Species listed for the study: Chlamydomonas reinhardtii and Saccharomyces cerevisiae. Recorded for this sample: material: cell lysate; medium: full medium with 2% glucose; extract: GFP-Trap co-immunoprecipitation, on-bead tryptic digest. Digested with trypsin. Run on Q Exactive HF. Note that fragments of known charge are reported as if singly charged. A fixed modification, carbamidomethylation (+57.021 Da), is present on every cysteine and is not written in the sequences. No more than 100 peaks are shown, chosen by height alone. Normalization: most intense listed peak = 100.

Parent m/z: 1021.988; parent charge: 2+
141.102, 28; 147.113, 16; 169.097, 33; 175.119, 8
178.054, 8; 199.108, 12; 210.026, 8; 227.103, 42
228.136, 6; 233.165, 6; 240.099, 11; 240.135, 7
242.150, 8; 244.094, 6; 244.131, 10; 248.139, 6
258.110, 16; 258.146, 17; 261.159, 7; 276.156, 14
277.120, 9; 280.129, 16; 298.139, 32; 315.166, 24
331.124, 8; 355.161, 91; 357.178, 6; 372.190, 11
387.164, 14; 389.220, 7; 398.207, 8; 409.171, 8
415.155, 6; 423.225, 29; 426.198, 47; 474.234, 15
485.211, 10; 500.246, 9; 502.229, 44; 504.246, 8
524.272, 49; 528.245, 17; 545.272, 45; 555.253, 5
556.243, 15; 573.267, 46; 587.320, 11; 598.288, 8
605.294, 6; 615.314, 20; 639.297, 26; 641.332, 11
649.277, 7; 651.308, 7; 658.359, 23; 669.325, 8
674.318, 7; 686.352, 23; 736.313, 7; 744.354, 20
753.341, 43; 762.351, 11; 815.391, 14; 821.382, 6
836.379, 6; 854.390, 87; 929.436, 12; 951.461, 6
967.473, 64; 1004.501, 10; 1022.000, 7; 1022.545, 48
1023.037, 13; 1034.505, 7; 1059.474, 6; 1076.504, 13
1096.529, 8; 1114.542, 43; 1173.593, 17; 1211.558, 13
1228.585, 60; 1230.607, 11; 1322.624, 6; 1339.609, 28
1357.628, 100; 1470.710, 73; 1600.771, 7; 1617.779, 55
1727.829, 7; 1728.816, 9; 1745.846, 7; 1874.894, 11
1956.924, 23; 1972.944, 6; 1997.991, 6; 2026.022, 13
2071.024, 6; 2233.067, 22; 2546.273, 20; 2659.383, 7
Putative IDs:
  APEQFIENFLTNDTFEK - 99%
Modifications: none
Elemental formula: C93H135N21O31
Matched intensity: 75%
Bond coverage: 15 of 16
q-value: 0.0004
Order not fixed by the main ion series: A1-P2
What each peak is: 141.102 (a_2), 147.113 (y_1), 169.097 (b_2), 199.108 (int(PE-CO)), 227.103 (int(PE)), 233.165 (int(FI-CO)), 240.099 (int(EQ-H2O)), 244.094 (int(EN)), 258.110 (int(EQ)), 258.146 (y_2-H2O), 261.159 (int(FI)), 276.156 (y_2), 277.120 (int(FE)), 280.129 (b_3-H2O), 298.139 (b_3), 331.124 (int(TND)), 355.161 (int(PEQ)), 357.178 (int(IEN)), 389.220 (int(QFI)), 398.207 (a_4), 409.171 (b_4-NH3), 423.225 (y_3), 426.198 (b_4), 502.229 (int(PEQF)), 504.246 (int(FIEN)), 524.272 (y_4), 545.272 (a_5), 555.253 (b_5-H2O), 556.243 (b_5-NH3), 573.267 (b_5), 615.314 (int(PEQFI)), 639.297 (y_5), 658.359 (a_6), 669.325 (b_6-NH3), 686.352 (b_6), 736.313 (y_6-NH3), 744.354 (int(PEQFIE)), 753.341 (y_6), 815.391 (b_7), 836.379 (y_7-H2O), 854.390 (y_7), 929.436 (b_8), 967.473 (y_8), 1059.474 (b_9-NH3), 1076.504 (b_9), 1096.529 (y_9-H2O), 1114.542 (y_9), 1211.558 (y_10-NH3), 1228.585 (y_10), 1339.609 (y_11-H2O), 1357.628 (y_11), 1470.710 (y_12), 1617.779 (y_13), 1727.829 (y_14-H2O), 1728.816 (y_14-NH3), 1745.846 (y_14), 1874.894 (y_15)